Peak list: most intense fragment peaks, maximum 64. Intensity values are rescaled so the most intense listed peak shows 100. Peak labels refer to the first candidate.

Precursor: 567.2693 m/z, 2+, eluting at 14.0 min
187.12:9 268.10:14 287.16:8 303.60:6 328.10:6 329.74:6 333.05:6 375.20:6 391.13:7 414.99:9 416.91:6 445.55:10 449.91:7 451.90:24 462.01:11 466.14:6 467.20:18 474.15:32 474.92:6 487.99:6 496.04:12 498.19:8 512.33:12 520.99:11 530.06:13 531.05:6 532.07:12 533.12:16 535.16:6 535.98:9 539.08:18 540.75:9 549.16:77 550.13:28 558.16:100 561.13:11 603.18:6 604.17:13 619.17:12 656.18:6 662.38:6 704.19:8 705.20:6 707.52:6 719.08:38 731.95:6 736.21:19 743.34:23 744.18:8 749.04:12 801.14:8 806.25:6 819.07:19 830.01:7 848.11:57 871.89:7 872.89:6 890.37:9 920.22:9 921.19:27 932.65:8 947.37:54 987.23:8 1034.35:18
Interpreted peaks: 187.12: b2+, 268.10: b3-H2O+, 333.05: y3+, 414.99: b4+, 462.01: y4+, 474.15: y9++, 530.06: b5+, 531.05: b5+ isotope, 533.12: y5+, 558.16: precursor-H2O++, 604.17: y6+, 719.08: y7+, 801.14: b8+, 848.11: y8+, 947.37: y9+, 987.23: b10+, 1034.35: y10+
Call: VSVEDAAEADK
Chance of being right: 99%
Chemical formula: C46H76N12O21; Theoretical neutral mass: 1132.5248 Da; Precursor mass error: -0.7 ppm; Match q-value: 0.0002

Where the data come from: Protein cleavage by trypsin. Which instrument and fragmentation? Orbitrap Fusion Lumos and CID. MS2 resolution: low (0.5 m/z tolerance).